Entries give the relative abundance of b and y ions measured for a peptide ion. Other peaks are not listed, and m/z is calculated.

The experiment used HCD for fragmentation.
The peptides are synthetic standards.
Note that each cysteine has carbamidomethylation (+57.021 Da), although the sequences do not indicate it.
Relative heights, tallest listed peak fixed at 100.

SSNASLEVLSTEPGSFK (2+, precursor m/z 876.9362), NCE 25
mz=147.113; height=8; id=y1
mz=289.114; height=17; id=b3
mz=294.181; height=8; id=y2
mz=360.151; height=21; id=b4
mz=381.213; height=6; id=y3
mz=447.183; height=15; id=b5
mz=535.287; height=100; id=y5
mz=560.267; height=11; id=b6
mz=664.330; height=20; id=y6
mz=689.310; height=17; id=b7
mz=765.378; height=30; id=y7
mz=788.378; height=24; id=b8
mz=852.410; height=89; id=y8
mz=901.463; height=33; id=b9
mz=965.494; height=76; id=y9
mz=988.495; height=17; id=b10
mz=1064.562; height=52; id=y10
mz=1193.605; height=68; id=y11
mz=1218.585; height=6; id=b12
mz=1306.689; height=26; id=y12
mz=1393.721; height=35; id=y13
mz=1464.758; height=5; id=y14

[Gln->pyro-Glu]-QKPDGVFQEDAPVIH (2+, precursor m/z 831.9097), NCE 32
mz=156.077; height=100; id=y1
mz=240.134; height=13; id=b2
mz=269.161; height=34; id=y2
mz=337.187; height=3; id=b3
mz=368.229; height=2; id=y3
mz=452.214; height=10; id=b4
mz=465.282; height=25; id=y4
mz=509.235; height=5; id=b5
mz=536.319; height=16; id=y5
mz=564.254; height=3; id=b10(2+)
mz=608.304; height=17; id=b6
mz=651.346; height=7; id=y6
mz=712.346; height=15; id=y13(2+)
mz=755.372; height=7; id=b7
mz=780.389; height=9; id=y7
mz=883.431; height=5; id=b8
mz=908.447; height=5; id=y8
mz=1012.473; height=4; id=b9
mz=1055.516; height=21; id=y9
mz=1127.500; height=11; id=b10
mz=1154.584; height=2; id=y10
mz=1198.537; height=14; id=b11
mz=1211.605; height=6; id=y11
mz=1295.590; height=1; id=b12
mz=1326.632; height=3; id=y12
mz=1394.659; height=10; id=b13
mz=1423.685; height=2; id=y13
mz=1507.743; height=6; id=b14

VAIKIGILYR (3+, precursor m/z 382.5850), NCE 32
mz=171.113; height=10; id=b2
mz=175.119; height=17; id=y1
mz=284.197; height=9; id=b3
mz=338.182; height=17; id=y2
mz=412.292; height=3; id=b4
mz=431.779; height=20; id=y7(2+)
mz=451.266; height=23; id=y3
mz=488.321; height=1; id=y8(2+)
mz=523.840; height=1; id=y9(2+)
mz=525.376; height=2; id=b5
mz=564.350; height=7; id=y4
mz=582.397; height=3; id=b6
mz=621.372; height=99; id=y5
mz=734.456; height=100; id=y6
mz=862.551; height=33; id=y7

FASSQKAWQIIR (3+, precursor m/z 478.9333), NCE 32
mz=175.119; height=27; id=y1
mz=219.113; height=42; id=b2
mz=288.203; height=14; id=y2
mz=306.145; height=3; id=b3
mz=358.216; height=1; id=y5(2+)
mz=401.287; height=23; id=y3
mz=457.782; height=19; id=y7(2+)
mz=521.811; height=6; id=y8(2+)
mz=529.346; height=35; id=y4
mz=565.327; height=19; id=y9(2+)
mz=608.844; height=72; id=y10(2+)
mz=644.362; height=46; id=y11(2+)
mz=715.425; height=68; id=y5
mz=720.367; height=2; id=b7
mz=786.462; height=100; id=y6
mz=914.557; height=40; id=y7
mz=1042.616; height=7; id=y8
mz=1129.648; height=1; id=y9

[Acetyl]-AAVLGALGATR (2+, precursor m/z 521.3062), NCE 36
mz=175.119; height=6; id=y1
mz=185.092; height=30; id=b2
mz=276.167; height=3; id=y2
mz=284.160; height=66; id=b3
mz=347.204; height=4; id=y3
mz=397.245; height=11; id=b4
mz=404.225; height=25; id=y4
mz=454.266; height=16; id=b5
mz=517.309; height=14; id=y5
mz=525.303; height=4; id=b6
mz=588.346; height=12; id=y6
mz=645.368; height=100; id=y7
mz=758.452; height=64; id=y8
mz=857.520; height=3; id=y9

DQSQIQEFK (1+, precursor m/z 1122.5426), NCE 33
mz=147.113; height=8; id=y1
mz=244.093; height=100; id=b2
mz=294.181; height=36; id=y2
mz=331.125; height=27; id=b3
mz=423.224; height=21; id=y3
mz=459.183; height=76; id=b4
mz=551.282; height=66; id=y4
mz=572.267; height=66; id=b5
mz=664.366; height=52; id=y5
mz=700.326; height=14; id=b6
mz=792.425; height=15; id=y6
mz=829.369; height=23; id=b7
mz=879.457; height=33; id=y7
mz=976.437; height=5; id=b8
mz=1007.516; height=16; id=y8

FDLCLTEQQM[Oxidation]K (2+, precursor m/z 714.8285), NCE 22
mz=147.113; height=10; id=y1
mz=263.103; height=30; id=b2
mz=294.148; height=20; id=y2
mz=376.187; height=30; id=b3
mz=422.207; height=20; id=y3
mz=527.239; height=20; id=y8(2+)
mz=536.217; height=40; id=b4
mz=550.265; height=30; id=y4
mz=583.781; height=70; id=y9(2+)
mz=649.301; height=30; id=b5
mz=679.308; height=40; id=y5
mz=750.349; height=10; id=b6
mz=780.356; height=100; id=y6
mz=893.440; height=60; id=y7
mz=1053.470; height=50; id=y8
mz=1166.554; height=10; id=y9

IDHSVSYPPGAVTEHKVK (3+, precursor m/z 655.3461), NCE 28
mz=147.113; height=10; id=y1
mz=246.181; height=4; id=y2
mz=366.177; height=9; id=b3
mz=371.216; height=3; id=y6(2+)
mz=450.217; height=4; id=b8(2+)
mz=453.209; height=4; id=b4
mz=484.780; height=3; id=y9(2+)
mz=511.335; height=3; id=y4
mz=533.306; height=13; id=y10(2+)
mz=552.278; height=5; id=b5
mz=562.772; height=5; id=b11(2+)
mz=581.833; height=100; id=y11(2+)
mz=612.306; height=4; id=b12(2+)
mz=639.310; height=11; id=b6
mz=706.880; height=8; id=y13(2+)
mz=741.425; height=23; id=y6
mz=799.930; height=8; id=y15(2+)
mz=802.373; height=36; id=b7
mz=840.494; height=8; id=y7
mz=968.552; height=16; id=y9
mz=1065.605; height=54; id=y10
mz=1162.658; height=10; id=y11

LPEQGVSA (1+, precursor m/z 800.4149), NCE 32
mz=177.087; height=20; id=y2
mz=211.144; height=47; id=b2
mz=340.187; height=47; id=b3
mz=461.235; height=28; id=y5
mz=468.245; height=62; id=b4
mz=525.267; height=69; id=b5
mz=624.335; height=62; id=b6
mz=687.331; height=100; id=y7
mz=711.367; height=14; id=b7

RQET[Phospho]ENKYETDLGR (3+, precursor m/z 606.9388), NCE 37
mz=175.119; height=15; id=y1
mz=232.140; height=8; id=y2
mz=285.167; height=12; id=b2
mz=345.224; height=64; id=y3
mz=414.210; height=18; id=b3
mz=427.206; height=2; id=y7(2+)
mz=460.251; height=13; id=y4
mz=491.254; height=6; id=y8(2+)
mz=548.275; height=2; id=y9(2+)
mz=561.299; height=52; id=y5
mz=680.282; height=2; id=b10(2+)
mz=690.342; height=100; id=y6
mz=838.309; height=5; id=b6
mz=853.405; height=97; id=y7
mz=966.404; height=3; id=b7
mz=981.500; height=6; id=y8
mz=1095.543; height=2; id=y9

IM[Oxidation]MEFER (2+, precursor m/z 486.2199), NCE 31
mz=175.119; height=12; id=y1
mz=261.127; height=16; id=b2
mz=304.162; height=3; id=y2
mz=392.167; height=2; id=b3
mz=429.678; height=8; id=y6(2+)
mz=451.230; height=17; id=y3
mz=580.273; height=22; id=y4
mz=711.313; height=100; id=y5
mz=858.348; height=29; id=y6

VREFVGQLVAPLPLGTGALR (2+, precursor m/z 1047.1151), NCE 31
mz=175.119; height=100; id=y1
mz=994.604; height=100; id=y10
mz=1065.641; height=100; id=y11
mz=1099.626; height=50; id=b10
mz=1309.763; height=50; id=b12

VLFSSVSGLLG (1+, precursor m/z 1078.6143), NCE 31
mz=213.160; height=100; id=b2
mz=360.228; height=39; id=b3
mz=447.260; height=40; id=b4
mz=534.292; height=77; id=b5
mz=633.361; height=31; id=b6
mz=720.393; height=19; id=b7
mz=777.414; height=69; id=b8
mz=890.498; height=50; id=b9

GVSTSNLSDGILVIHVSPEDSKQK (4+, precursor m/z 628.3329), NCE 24
mz=147.113; height=3; id=y1
mz=157.097; height=50; id=b2
mz=244.129; height=20; id=b3
mz=245.653; height=10; id=y4(2+)
mz=345.177; height=7; id=b4
mz=416.214; height=13; id=y7(2+)
mz=432.209; height=3; id=b5
mz=459.730; height=3; id=y8(2+)
mz=490.298; height=3; id=y4
mz=493.944; height=17; id=y13(3+)
mz=509.264; height=3; id=y9(2+)
mz=546.252; height=7; id=b6
mz=550.646; height=7; id=y15(3+)
mz=577.794; height=20; id=y10(2+)
mz=588.988; height=7; id=y16(3+)
mz=605.325; height=10; id=y5
mz=617.999; height=43; id=y17(3+)
mz=634.336; height=27; id=y11(2+)
mz=655.693; height=17; id=y18(3+)
mz=659.336; height=10; id=b7
mz=683.870; height=47; id=y12(2+)
mz=693.708; height=17; id=y19(3+)
mz=722.718; height=30; id=y20(3+)
mz=734.368; height=7; id=y6
mz=740.412; height=100; id=y13(2+)
mz=756.401; height=23; id=y21(3+)
mz=785.411; height=63; id=y22(3+)
mz=796.954; height=10; id=y14(2+)
mz=825.465; height=40; id=y15(2+)
mz=831.421; height=10; id=y7
mz=882.978; height=47; id=y16(2+)
mz=918.453; height=13; id=y8
mz=926.494; height=97; id=y17(2+)
mz=983.036; height=20; id=y18(2+)
mz=1031.500; height=3; id=b11
mz=1040.058; height=7; id=y19(2+)
mz=1083.574; height=20; id=y20(2+)